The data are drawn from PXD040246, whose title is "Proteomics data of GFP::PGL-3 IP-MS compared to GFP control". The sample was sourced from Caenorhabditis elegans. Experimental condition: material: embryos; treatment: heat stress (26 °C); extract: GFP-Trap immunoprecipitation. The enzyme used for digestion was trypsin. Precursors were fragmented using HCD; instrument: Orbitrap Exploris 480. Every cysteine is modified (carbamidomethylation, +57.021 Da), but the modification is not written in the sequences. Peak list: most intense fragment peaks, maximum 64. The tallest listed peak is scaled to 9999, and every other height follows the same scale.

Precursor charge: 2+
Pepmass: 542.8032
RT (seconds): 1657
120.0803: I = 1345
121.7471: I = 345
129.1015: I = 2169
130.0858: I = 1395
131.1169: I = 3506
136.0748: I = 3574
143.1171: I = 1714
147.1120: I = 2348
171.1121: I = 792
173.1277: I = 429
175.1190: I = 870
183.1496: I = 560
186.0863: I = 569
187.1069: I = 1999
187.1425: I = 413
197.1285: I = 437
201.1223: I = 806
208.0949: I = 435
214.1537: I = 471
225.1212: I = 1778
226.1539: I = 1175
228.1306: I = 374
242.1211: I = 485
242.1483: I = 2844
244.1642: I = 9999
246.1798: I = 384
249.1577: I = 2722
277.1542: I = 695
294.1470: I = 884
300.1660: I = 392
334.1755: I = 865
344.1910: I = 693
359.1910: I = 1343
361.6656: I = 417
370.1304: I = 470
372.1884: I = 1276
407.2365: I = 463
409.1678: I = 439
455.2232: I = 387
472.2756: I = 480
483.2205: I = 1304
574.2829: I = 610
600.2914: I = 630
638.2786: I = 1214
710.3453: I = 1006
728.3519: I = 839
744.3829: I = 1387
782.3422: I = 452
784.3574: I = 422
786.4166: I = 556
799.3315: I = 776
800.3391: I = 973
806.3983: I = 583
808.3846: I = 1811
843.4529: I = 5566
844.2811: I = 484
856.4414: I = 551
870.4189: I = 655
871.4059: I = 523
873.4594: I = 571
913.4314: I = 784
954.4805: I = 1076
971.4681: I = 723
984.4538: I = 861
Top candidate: LQGSNLIDPK
How sure: 0.99
Mods: none
Formula: C47H81N13O16
Intensity explained: 43%
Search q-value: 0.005
Source protein: Origin recognition complex subunit 1 (orc-1, Q9XX17)
Position in protein: 464-473
Precursor neutral mass: 1083.592 Da
Order not shown by the fragments: L1-Q2, G3-L6
Peaks accounted for:
y1-H2O: 129.1015
y1-NH3: 130.0858
y1: 147.1120
a2: 214.1537
b2-NH3: 225.1212
y2-H2O: 226.1539
b2: 242.1483
y2: 244.1642
y3: 359.1910
int GSNL: 372.1884
y4: 472.2756
b5-NH3: 483.2205
y8: 843.4529
y9-NH3: 954.4805